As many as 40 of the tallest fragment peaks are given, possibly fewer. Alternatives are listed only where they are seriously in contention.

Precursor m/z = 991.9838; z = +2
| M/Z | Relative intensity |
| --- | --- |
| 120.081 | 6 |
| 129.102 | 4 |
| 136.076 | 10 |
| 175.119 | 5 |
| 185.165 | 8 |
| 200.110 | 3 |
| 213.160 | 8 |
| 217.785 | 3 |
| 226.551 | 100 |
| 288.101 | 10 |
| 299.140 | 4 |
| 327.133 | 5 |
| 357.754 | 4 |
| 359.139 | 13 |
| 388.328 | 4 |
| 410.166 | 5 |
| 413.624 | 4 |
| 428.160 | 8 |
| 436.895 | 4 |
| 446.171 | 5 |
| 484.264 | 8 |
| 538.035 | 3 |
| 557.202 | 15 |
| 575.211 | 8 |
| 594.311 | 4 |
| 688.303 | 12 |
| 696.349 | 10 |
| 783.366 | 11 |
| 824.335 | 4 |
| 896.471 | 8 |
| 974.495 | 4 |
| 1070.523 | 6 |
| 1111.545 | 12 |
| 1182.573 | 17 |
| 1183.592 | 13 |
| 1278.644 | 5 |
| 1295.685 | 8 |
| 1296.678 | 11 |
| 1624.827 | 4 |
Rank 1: [+42.0106]-MNASELLANTLSPDAHTR
Conf.: very high
Molecular formula: C82H135N25O30S
Bond coverage: 12 of 17
Protein match: Importin-95 (DAEQUDRAFT_769338, A0A165LTR8)
Position in protein: 1-18
Precursor neutral mass: 1981.953 Da
Ions assigned:
175.119: y(1)
484.264: y(4)
696.349: y(6)
783.366: y(7)
896.471: y(8)
1111.545: y(10)
1182.573: y(11)
1295.685: y(12)
1624.827: y(15)
288.101: b(2)
359.139: b(3)
446.171: b(4)
575.211: b(5)
688.303: b(6)
1278.644: y(12)-NH3
428.160: b(4)-H2O
557.202: b(5)-H2O
1296.678: y(12) iso1

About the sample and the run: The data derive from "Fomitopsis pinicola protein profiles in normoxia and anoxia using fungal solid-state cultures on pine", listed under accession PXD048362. The specimen is from Fomitopsis pinicola. Protease for the digest: trypsin. Spectra from Orbitrap Exploris 480.